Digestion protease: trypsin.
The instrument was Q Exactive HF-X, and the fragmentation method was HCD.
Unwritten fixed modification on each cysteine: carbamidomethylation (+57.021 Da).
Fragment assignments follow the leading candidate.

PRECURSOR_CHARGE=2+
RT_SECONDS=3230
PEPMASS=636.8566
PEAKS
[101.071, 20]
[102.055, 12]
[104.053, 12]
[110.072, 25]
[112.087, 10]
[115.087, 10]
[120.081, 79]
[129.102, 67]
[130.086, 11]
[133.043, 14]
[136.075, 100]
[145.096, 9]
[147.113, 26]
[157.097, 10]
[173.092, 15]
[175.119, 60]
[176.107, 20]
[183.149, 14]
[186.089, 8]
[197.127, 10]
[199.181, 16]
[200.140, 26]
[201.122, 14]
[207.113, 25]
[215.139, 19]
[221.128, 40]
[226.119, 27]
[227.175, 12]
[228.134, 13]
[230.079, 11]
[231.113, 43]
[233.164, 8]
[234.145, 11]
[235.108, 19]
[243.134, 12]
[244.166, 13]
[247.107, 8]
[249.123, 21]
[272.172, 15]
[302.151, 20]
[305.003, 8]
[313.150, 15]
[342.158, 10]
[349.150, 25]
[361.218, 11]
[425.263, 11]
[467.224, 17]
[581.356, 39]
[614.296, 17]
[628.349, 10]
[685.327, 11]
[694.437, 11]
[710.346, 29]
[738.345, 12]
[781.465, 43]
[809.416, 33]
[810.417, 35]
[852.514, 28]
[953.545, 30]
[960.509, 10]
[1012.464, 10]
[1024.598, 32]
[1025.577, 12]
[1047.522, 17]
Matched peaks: {"175.12": "y1", "425.26": "y3", "581.36": "y5", "694.44": "y6", "781.47": "y7", "852.51": "y8", "953.55": "y9", "1024.60": "y10", "249.12": "b2", "231.11": "b2-H2O", "302.15": "b3-H2O", "221.13": "a2", "628.35": "p-NH3 2+", "110.07": "H immonium", "112.09": "R-NH3 immonium", "120.08": "F immonium"}
Sequence: FTATASLGVIHR (prob. 99%)
Calculated mass: 1271.6986 Da | Backbone bonds with an ion: 8 of 11 | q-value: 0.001 | Measured neutral mass: 1271.699 Da | Order not shown by the fragments: F1-T2, G8-V9, I10-H11
Probably co-isolated: YANIVAYDVSR [z=2] - b2 235.11, b3 349.15, y3 361.22, y6 710.35, y7 809.42